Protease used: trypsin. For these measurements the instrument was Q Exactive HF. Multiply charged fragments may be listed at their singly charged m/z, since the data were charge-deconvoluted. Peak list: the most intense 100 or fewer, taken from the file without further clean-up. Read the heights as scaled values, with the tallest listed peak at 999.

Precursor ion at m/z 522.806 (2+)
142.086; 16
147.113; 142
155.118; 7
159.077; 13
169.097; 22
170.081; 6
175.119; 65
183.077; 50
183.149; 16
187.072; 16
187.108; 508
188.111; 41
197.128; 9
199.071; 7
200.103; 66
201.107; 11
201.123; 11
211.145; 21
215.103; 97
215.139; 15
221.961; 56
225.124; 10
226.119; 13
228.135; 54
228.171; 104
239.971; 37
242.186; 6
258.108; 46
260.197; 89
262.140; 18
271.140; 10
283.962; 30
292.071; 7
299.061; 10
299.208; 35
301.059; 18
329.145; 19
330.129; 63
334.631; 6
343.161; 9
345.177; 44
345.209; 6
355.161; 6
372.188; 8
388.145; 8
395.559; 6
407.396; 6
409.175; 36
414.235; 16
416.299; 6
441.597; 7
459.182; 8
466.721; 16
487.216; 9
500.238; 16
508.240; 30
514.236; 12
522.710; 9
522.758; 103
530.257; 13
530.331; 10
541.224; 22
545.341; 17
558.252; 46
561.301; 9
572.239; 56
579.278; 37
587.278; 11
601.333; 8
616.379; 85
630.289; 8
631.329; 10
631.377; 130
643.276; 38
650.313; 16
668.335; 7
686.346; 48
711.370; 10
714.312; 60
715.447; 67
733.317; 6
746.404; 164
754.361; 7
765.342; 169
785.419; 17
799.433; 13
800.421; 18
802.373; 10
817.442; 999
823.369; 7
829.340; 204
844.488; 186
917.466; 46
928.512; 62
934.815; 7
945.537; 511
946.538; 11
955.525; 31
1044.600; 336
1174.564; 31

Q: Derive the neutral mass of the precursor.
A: 1043.597 Da, which is the difference m/z − 1.00728 multiplied by 2.

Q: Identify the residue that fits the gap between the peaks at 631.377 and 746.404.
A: The interval measures 115.027 and matches aspartate (D), residue mass 115.027.

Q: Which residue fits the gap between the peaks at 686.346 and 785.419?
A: The difference is 99.073, which corresponds to valine (V), residue mass 99.068.

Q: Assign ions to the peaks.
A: 147.11 = y1 | 260.20 = y2 | 530.33 = y5 | 631.38 = y6 | 746.40 = y7 | 817.44 = y8 | 945.54 = y9 | 228.17 = b2 | 299.21 = b3 | 414.24 = b4 | 686.35 = b7 | 785.42 = b8 | 242.19 = y2-H2O | 799.43 = y8-H2O | 800.42 = y8-NH3 | 928.51 = y9-NH3 | 211.15 = b2-NH3 | 668.34 = b7-H2O | 1044.60 = precursor | 159.08 = internal-AD-CO | 187.07 = internal-AD | 271.14 = internal-NGV | 372.19 = internal-TNGV | 388.15 = internal-DTNG | 946.54 = y9+i

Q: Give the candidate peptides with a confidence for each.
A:
* VKADTNGVIK: almost certain, 99%

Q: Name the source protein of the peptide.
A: ATP-dependent RNA helicase DDX19A (Ddx19a, Q61655), residues 30 to 39.

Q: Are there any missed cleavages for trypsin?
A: Missed cleavage count: 1; located after K2.